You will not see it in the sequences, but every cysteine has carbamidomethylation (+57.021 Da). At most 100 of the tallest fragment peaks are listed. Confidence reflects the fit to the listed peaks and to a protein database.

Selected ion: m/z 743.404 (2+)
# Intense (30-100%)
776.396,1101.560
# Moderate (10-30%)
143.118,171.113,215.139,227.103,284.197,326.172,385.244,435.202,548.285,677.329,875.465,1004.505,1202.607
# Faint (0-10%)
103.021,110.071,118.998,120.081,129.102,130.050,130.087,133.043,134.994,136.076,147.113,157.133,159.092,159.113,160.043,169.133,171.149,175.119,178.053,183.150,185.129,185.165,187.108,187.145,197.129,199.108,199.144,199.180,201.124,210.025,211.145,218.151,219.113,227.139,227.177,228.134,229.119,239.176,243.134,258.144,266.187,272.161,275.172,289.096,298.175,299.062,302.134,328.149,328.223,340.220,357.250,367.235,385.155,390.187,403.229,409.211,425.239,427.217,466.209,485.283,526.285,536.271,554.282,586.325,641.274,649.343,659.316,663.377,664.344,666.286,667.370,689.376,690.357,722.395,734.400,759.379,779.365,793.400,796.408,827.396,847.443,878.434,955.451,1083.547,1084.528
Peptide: GLLTPEVVELCQK (confidence 0.99)
Molecular formula: C65H112N16O21S
Calculated mass: 1484.7909 Da
Bond coverage: 11 of 12
Protein: Fatty acid synthase subunit alpha (FAS2, P19097)
Species: Saccharomyces cerevisiae
Observed mass: 1484.793 Da
Termini: one end was not made by the enzyme
Order taken from the database: G1-L2
Matched peaks: 1101.560 [y9+], 776.396 [y6+], 284.197 [b3+], 171.113 [b2+], 215.139 [int LT], 385.244 [b4+], 875.465 [y7+], 435.202 [y3+], 548.285 [y4+], 677.329 [y5+], 227.103 [int PE], 143.118 [a2+], 326.172 [int PEV], 1202.607 [y10+], 1004.505 [y8+], 129.102 [y1-H2O+], 199.108 [int TP], 187.145 [int LT-CO], 554.282 [int PEVVE], 147.113 [y1+], 667.370 [int PEVVEL], 367.235 [b4-H2O+], 425.239 [int PEVV], 275.172 [y2+], 130.087 [y1-NH3+], 197.129 [int LT-H2O], 258.144 [y2-NH3+], 201.124 [int EV-CO], 328.149 [int TPE], 659.316 [y5-H2O+], 649.343 [y11-H2O++], 1084.528 [y9-NH3+], 133.043 [C(cam) immonium], 289.096 [int CQ], 1083.547 [y9-H2O+], 199.144 [int VV], 229.119 [int EV], 266.187 [b3-H2O+], 427.217 [int TPEV], 243.134 [int EL], 199.180 [int LL-CO], 357.250 [a4+], 734.400 [parent-H2O++], 171.149 [int VV-CO], 328.223 [int LLT], 227.177 [int LL]

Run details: Organisms in this study: Chlamydomonas reinhardtii and Saccharomyces cerevisiae. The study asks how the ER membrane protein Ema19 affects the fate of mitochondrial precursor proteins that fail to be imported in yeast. Sample details: material: cell lysate; medium: full medium with 2% glucose; extract: GFP-Trap co-immunoprecipitation, on-bead tryptic digest. Protease: trypsin. MS instrument: Q Exactive HF. The peak lists were processed by MaxQuant, which moves fragments of known charge to their 1+ m/z.